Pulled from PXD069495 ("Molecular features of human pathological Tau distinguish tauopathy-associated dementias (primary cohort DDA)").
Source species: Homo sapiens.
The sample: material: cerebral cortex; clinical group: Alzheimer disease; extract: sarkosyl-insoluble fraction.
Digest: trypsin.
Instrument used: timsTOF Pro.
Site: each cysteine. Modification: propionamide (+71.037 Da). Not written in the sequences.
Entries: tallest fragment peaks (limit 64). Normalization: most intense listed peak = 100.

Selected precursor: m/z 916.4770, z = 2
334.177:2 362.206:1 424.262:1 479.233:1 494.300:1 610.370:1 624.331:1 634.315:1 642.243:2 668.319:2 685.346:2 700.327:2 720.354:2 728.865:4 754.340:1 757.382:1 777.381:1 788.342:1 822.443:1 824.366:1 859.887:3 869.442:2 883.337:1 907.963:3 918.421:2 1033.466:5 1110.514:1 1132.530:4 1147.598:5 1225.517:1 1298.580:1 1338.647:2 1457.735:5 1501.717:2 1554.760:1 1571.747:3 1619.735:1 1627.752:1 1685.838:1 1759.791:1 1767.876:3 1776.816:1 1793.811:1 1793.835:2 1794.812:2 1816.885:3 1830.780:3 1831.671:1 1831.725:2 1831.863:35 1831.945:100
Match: KLAEENPDLQEAYIAK (probable)
Mods: none | Monoisotopic mass: 1830.9363 Da | Mass error: +1.7 ppm | Bonds covered: 6 of 15 | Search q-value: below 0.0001 | Protein match: Ganglioside-induced differentiation-associated protein 1 (GDAP1, Q8TB36) | Species: Homo sapiens | Neutral mass: 1830.939 Da | Order taken from the database: K1-N6, P7-L9, Q10-E11, I14-A15
Annotated peaks: y4 = 494.300 | y7 = 822.443 | y10 = 1147.598 | b6 = 685.346 | b11(2+) = 634.315 | b12 = 1338.647 | b13 = 1501.717 | b15 = 1685.838 | b4-H2O = 424.262 | b6-NH3 = 668.319 | parent-NH3(2+) = 907.963 | parent = 1831.945
Apparently also in the isolation window: LGYVTADGETSGSITCGK (2+), giving b3 = 334.177 | b7 = 720.354 | b8 = 777.381 | y11 = 1110.514